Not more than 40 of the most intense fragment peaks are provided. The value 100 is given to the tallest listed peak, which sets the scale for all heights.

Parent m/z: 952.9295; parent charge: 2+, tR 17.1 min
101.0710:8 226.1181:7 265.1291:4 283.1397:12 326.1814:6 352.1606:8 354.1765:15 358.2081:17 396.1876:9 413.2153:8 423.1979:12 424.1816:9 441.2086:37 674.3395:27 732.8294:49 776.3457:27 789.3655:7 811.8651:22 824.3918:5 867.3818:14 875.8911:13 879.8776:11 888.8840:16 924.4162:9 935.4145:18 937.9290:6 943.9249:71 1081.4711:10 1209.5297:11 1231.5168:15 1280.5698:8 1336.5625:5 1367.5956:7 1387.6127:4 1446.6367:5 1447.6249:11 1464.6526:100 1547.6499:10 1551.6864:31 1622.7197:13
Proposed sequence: GPQASPSAQEYDRC(cam)PNK (near certain)
Mods: carbamidomethylation on C14 | Elemental formula: C78H121N25O29S | Precursor error: -2.0 ppm | Neutral mass: 1903.844 Da
Assigned peaks:
101.0710 8 Q immonium
226.1181 7 internal PQ
265.1291 4 b_3-18
283.1397 12 b_3
326.1814 6 a_4
352.1606 8 unknown
354.1765 15 b_4
358.2081 17 y_3
396.1876 9 unknown
413.2153 8 a_5
423.1979 12 b_5-18
424.1816 9 b_5-17
441.2086 37 b_5
674.3395 27 y_5
732.8294 49 y_12^2
776.3457 27 y_13^2
789.3655 7 y_6
811.8651 22 y_14^2
824.3918 5 b_9
867.3818 14 y_15-17^2
875.8911 13 y_15^2
879.8776 11 b_16^2
888.8840 16 unknown
924.4162 9 y_16^2
935.4145 18 b_10-18
937.9290 6 unknown
943.9249 71 p-18^2
1081.4711 10 y_8
1209.5297 11 y_9
1231.5168 15 b_12
1280.5698 8 y_10
1336.5625 5 unknown
1367.5956 7 y_11
1387.6127 4 b_13
1446.6367 5 y_12-18
1447.6249 11 y_12-17
1464.6526 100 y_12
1547.6499 10 b_14
1551.6864 31 y_13
1622.7197 13 y_14

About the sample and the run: The sample: run type: standard. Fragmentation method: HCD. Material: synthetic peptides.